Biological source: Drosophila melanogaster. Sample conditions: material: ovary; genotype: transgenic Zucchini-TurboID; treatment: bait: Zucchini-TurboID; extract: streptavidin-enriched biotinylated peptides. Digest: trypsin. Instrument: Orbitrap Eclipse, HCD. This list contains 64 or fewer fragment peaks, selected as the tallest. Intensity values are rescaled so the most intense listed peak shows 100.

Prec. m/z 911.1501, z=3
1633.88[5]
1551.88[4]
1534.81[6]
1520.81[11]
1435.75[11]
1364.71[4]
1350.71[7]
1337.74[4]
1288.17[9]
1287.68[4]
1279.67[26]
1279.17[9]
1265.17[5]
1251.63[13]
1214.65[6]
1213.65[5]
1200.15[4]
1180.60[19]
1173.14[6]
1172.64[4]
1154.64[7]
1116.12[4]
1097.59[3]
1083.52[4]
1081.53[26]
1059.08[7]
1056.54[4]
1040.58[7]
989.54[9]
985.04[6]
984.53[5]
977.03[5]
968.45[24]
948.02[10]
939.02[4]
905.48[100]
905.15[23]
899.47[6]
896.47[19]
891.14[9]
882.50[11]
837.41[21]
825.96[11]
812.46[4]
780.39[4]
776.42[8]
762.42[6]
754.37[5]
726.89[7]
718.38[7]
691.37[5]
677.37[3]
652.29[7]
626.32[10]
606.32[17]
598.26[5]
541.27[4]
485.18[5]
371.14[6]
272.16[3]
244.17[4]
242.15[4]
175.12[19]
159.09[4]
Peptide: (pyro)-QMQNIRTSLRGLAVVLMGKNTMMR
ID confidence: 0.99
Modified residues: cyclisation to pyroglutamate on the N-terminus | Monoisotopic mass: 2730.4278 Da | Matched intensity: 79% | Bonds covered: 17 of 23 | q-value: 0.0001 | Taxon: Drosophila melanogaster | Observed mass: 2730.428 Da
Annotated peaks:
- 175.12: y1 +R
- 652.29: y5
- 780.39: y6 +K
- 837.41: y7 +G
- 968.45: y8 +M
- 1081.53: y9 +L
- 541.27: y9^2
- 1180.60: y10 +V
- 1279.67: y11 +V
- 1350.71: y12 +A
- 1520.81: y14 +GL
- 939.02: y17^2 +SLR
- 989.54: y18^2 +T
- 371.14: b3 +(pyro)-QMQ
- 485.18: b4 +N
- 598.26: b5 +I
- 754.37: b6 +R
- 606.32: b10^2
- 691.37: b12^2 +GL
- 726.89: b13^2 +A
- 776.42: b14^2 +V
- 825.96: b15^2 +V
- 882.50: b16^2 +L
- 948.02: b17^2 +M
- 1040.58: b19^2 +GK
- 1097.59: b20^2 +N
- 1213.65: b22^2 +TM
- 1279.17: b23^2 +M
- 1059.08: y19-NH3^2
- 1172.64: y21-NH3^2
- 1251.63: b11-NH3
- 626.32: b11-NH3^2
- 1364.71: b12-NH3
- 1435.75: b13-NH3
- 718.38: b13-NH3^2
- 1534.81: b14-NH3
- 1633.88: b15-NH3
- 905.15: precursor-H2O^3
- 905.48: precursor-NH3^3
- 242.15: internal GLA
- 1173.14: y21-NH3^2 13C